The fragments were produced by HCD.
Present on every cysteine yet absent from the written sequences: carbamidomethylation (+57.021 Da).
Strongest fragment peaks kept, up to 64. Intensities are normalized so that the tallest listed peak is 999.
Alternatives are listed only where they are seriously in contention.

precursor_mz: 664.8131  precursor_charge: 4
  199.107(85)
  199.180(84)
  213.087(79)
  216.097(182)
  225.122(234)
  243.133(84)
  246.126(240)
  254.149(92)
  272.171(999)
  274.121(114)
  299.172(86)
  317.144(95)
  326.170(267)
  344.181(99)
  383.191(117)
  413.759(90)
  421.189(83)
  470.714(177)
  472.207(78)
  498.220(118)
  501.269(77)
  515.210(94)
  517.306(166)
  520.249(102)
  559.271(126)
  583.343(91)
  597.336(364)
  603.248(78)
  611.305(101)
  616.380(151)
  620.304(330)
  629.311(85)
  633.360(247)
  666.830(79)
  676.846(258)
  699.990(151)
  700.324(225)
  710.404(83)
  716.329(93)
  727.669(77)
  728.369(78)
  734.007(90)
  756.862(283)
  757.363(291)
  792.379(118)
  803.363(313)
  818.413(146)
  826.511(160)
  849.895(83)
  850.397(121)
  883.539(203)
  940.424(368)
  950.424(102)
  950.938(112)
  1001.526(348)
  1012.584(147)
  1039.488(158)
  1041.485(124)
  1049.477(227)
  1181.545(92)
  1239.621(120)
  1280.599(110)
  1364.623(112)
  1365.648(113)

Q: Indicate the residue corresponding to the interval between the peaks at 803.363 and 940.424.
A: The gap comes to 137.061. The residue that fits is histidine (H), residue mass 137.059.

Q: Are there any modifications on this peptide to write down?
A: Yes. On the peptide: acetylation on the N-terminus.

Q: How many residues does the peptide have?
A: Its length is 23 residues.

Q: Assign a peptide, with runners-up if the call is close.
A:
  [+42.0106]-SITNTPTSNDACLSIVHSLMCHR	very strong, 99%

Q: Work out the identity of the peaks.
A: 199.107 [internal-TP]; 216.097 [internal-TN]; 225.122 [b2-H2O]; 243.133 [b2]; 246.126 [internal-CL-CO]; 274.121 [internal-CL]; 317.144 [internal-TNT]; 326.170 [b3-H2O]; 344.181 [b3]; 470.714 [y7 2+]; 472.207 [y3]; 515.210 [internal-PTSND]; 520.249 [y8 2+]; 559.271 [b5]; 603.248 [y4]; 611.305 [y10-H2O 2+]; 620.304 [y10 2+]; 676.846 [y11 2+]; 699.990 [y18 3+]; 700.324 [y18 3+ M+1]; 716.329 [y5]; 756.862 [y12 2+]; 757.363 [b7]; 792.379 [y13 2+]; 803.363 [y6]; 849.895 [y14 2+]; 850.397 [y14 2+ M+1]; 940.424 [y7]; 950.424 [y16 2+]; 1039.488 [y8]; 1049.477 [y18 2+]

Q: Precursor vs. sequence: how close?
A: The m/z calculates to 664.8124, so the error is +1.1 ppm.

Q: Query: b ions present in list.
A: b2, b3, b5 and b7.